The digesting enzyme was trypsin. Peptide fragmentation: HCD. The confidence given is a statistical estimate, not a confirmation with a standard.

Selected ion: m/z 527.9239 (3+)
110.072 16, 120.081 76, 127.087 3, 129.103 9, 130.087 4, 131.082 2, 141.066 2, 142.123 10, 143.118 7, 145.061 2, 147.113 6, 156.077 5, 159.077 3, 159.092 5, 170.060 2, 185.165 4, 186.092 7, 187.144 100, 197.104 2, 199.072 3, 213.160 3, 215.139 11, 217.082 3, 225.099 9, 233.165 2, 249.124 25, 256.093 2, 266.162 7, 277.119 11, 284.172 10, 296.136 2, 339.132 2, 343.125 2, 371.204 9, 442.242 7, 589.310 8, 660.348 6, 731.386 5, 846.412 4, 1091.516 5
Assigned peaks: y1 (147.113); y2 (284.172); y3 (371.204); y4 (442.242); y5 (589.310); y6 (660.348); y7 (731.386); y8 (846.412); y11 (1091.516); b2 (215.139); y1-18 (129.103); y1-17 (130.087); y2-18 (266.162); a2 (187.144); internal GT-28 (131.082); internal GT-18 (141.066); internal SG (145.061); internal GT (159.077); internal SH-28 (197.104); internal ES-18 (199.072); internal ES (217.082); internal SH (225.099); internal FE-28 (249.124); internal FE (277.119); internal ASH (296.136); immonium H (110.072); immonium F (120.081)
Possible sequences: {"TIFESGTDAAFASHK": "firm, 99%"}
Modified residues: none
Calculated mass: 1580.7471 Da
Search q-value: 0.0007
Observed mass: 1580.750 Da